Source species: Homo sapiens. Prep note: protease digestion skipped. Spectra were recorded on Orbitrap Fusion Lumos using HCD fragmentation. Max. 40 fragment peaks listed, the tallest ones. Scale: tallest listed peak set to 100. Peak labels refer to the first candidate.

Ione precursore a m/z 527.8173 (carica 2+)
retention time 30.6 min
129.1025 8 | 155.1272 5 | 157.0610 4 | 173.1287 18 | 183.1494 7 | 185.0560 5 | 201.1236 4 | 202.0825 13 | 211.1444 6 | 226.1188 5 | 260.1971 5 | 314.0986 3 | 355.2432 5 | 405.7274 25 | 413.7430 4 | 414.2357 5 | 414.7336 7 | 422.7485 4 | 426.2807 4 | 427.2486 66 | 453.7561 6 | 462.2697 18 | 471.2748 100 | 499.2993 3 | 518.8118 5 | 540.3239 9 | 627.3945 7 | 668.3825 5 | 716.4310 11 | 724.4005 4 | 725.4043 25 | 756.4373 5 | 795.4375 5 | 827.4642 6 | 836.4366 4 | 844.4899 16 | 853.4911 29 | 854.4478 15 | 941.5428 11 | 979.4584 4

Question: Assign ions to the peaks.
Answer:
| m/z | ion |
|---|---|
| 183.1494 | a2 |
| 211.1444 | b2 |
| 226.1188 | internal PQ |
| 260.1971 | y2 |
| 413.7430 | y7-H2O^2 |
| 414.2357 | y7-NH3^2 |
| 422.7485 | y7^2 |
| 453.7561 | b8-NH3^2 |
| 462.2697 | b8^2 |
| 471.2748 | y8^2 |
| 518.8118 | precursor-H2O^2 |
| 716.4310 | y6 |
| 724.4005 | b6 |
| 795.4375 | b7 |
| 827.4642 | y7-NH3 |
| 844.4899 | y7 |
| 941.5428 | y8 |

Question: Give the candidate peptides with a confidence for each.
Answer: LPQEQKAKI [secure, 99%]

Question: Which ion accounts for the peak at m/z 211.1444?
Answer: The peak at m/z 211.1444 comes from b2, that is, the first 2 residues (LP), charge 1+.

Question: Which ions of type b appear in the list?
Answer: b2, b6, b7 and b8.

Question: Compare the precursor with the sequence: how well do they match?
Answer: Computed m/z 527.8164, giving +1.7 ppm error.